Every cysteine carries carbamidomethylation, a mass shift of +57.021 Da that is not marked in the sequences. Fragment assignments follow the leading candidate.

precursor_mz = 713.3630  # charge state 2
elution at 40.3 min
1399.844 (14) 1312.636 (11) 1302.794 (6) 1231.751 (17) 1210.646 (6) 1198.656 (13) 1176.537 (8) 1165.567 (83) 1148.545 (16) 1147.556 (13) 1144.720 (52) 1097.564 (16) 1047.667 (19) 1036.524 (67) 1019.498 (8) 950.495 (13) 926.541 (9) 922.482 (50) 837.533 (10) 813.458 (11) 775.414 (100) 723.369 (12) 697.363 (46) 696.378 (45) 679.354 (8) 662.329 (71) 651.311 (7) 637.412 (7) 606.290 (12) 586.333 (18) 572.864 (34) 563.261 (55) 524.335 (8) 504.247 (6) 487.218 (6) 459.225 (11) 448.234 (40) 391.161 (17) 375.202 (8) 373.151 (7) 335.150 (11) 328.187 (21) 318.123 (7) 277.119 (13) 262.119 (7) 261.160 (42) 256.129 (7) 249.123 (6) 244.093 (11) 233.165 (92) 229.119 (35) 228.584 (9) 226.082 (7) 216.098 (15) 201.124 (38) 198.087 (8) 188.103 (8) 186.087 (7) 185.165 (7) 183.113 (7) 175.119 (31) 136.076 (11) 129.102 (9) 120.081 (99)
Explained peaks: 175.12 (y1) | 335.15 (y2) | 448.23 (y3) | 563.26 (y4) | 662.33 (y5) | 775.41 (y6) | 922.48 (y7) | 1036.52 (y8) | 1165.57 (y9) | 1312.64 (y10) | 261.16 (b2) | 504.25 (b4) | 651.31 (b5) | 318.12 (y2-NH3) | 1019.50 (y8-NH3) | 1147.56 (y9-H2O) | 1148.55 (y9-NH3) | 487.22 (b4-NH3) | 233.17 (a2) | 201.12 (DI-CO internal) | 216.10 (EN-CO internal) | 226.08 (EN-H2O internal) | 229.12 (DI internal) | 244.09 (EN internal) | 249.12 (FE-CO internal) | 262.12 (NF internal) | 277.12 (FE internal) | 328.19 (LVD internal) | 373.15 (FEN-H2O internal) | 375.20 (NFL internal) | 391.16 (FEN internal) | 120.08 (imm(F))
Top candidate: LFENFLVDICR
P(correct): 0.99
Alternative assignments: none found
Elemental formula: C65H100N16O18S | Calculated mass: 1424.7122 Da | Precursor error: -0.5 ppm | Matched intensity: 68% | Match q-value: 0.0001 | Taxon: Homo sapiens | Precursor neutral mass: 1424.711 Da

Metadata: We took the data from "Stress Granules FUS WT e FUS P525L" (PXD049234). This sample is of Homo sapiens origin. Sample details: material: stress granule immunoprecipitate; genotype: FUS wild type; treatment: anti-GFP pull-down (GFP-G3BP1); stress: sodium arsenite 0.5 mM. The proteins underwent trypsin digestion. Tandem mass spectra were obtained on Orbitrap Exploris 480 by means of HCD fragmentation.